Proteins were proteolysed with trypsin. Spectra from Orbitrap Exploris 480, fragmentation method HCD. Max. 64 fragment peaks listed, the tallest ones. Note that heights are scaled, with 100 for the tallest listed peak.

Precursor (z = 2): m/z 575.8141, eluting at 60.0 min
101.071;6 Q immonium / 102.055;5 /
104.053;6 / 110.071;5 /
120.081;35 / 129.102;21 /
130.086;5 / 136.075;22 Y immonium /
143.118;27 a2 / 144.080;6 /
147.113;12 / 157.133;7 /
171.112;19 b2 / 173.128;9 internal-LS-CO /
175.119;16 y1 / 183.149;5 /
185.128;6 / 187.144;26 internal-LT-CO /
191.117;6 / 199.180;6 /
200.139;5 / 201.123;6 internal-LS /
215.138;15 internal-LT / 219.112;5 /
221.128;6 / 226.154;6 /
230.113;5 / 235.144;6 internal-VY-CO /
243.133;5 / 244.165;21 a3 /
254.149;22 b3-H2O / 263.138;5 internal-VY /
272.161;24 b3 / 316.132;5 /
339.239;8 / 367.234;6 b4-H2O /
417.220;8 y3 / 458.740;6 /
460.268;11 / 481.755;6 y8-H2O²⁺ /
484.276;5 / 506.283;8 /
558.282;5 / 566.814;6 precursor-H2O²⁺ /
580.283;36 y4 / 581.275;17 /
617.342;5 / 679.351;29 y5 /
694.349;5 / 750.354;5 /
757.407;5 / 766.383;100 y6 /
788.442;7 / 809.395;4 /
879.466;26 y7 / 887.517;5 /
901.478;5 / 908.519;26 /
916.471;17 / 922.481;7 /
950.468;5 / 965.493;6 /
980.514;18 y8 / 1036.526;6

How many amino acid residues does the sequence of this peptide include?
Peptide length = 10 residues.

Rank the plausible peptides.
- GLTLSVYQNR, 0.99

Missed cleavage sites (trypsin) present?
None.

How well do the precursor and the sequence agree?
Calculated m/z 575.8144 implies an error of -0.5 ppm.

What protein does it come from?
Putative oxidoreductase YvaA (yvaA, A0A6N2XHC5, Bacteroides intestinalis), residues 122 to 131 (shared; other genes: 6).